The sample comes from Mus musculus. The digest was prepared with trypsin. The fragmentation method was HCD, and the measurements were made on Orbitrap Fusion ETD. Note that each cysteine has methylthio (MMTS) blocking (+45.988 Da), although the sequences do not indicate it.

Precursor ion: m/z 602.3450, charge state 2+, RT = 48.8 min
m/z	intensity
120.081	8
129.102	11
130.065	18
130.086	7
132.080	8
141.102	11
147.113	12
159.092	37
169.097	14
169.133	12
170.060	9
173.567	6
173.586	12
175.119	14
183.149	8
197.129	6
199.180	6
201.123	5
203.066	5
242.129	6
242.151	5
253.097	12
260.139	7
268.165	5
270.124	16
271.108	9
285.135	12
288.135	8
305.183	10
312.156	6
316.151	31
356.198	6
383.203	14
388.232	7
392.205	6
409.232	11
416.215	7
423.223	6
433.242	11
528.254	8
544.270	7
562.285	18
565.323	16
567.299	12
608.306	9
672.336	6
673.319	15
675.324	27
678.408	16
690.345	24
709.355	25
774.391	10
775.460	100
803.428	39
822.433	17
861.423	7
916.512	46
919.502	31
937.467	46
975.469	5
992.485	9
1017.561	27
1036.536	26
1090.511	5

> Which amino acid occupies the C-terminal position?
Arginine (R).

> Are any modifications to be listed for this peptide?
No modification to report.

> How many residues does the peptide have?
Number of residues: 11.

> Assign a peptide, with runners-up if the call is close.
1) SDLIPIGVPHR	0.99

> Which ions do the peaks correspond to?
175.12,y(1)
203.07,b(2)
268.17,int PIG
316.15,b(3)
388.23,y(7)(2+)
392.21,y(3)-NH3
409.23,y(3)
565.32,y(5)
678.41,y(6)
775.46,y(7)

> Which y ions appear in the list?
y1, y3, y5, y6 and y7.